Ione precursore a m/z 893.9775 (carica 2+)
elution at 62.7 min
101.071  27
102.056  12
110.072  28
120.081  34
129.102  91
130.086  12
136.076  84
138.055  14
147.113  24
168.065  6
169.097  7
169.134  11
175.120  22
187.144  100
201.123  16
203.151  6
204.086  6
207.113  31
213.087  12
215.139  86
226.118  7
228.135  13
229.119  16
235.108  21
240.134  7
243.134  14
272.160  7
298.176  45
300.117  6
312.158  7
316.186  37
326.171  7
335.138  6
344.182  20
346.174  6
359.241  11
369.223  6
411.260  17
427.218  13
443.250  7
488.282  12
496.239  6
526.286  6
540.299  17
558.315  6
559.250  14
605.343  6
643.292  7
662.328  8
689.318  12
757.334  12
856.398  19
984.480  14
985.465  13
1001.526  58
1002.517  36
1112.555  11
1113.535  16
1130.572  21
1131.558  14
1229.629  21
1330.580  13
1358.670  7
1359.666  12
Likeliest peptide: TITLEVEPSNTIENVK (90%)
Modified residues: none; Chemical formula: C77H131N19O29; Share of listed intensity explained: 50%; Bond coverage: 7 of 15; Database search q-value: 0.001; Species: Sus scrofa; Observed mass: 1785.940 Da
Peak assignments:
- imm. E, 102.056
- y1-H2O, 129.102
- y1-NH3, 130.086
- y1, 147.113
- a2, 187.144
- b2, 215.139
- b3-H2O, 298.176
- b3, 316.186
- int VEP, 326.171
- int TLE, 344.182
- b4-H2O, 411.260
- int TLEV, 443.250
- b5-H2O, 540.299
- b5, 558.315
- y9-NH3, 984.480
- y9, 1001.526
- y10-H2O, 1112.555
- y10-NH3, 1113.535
- y10, 1130.572
- y11, 1229.629
- y12, 1358.670

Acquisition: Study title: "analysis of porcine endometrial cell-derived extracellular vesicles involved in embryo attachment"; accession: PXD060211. Source species: Sus scrofa domesticus. Conditions of this sample: strain: primary endometrial cells; material: extracellular vesicles from cell culture medium; medium: DMEM without fetal bovine serum. enzyme=trypsin. Instrument of acquisition: Q Exactive.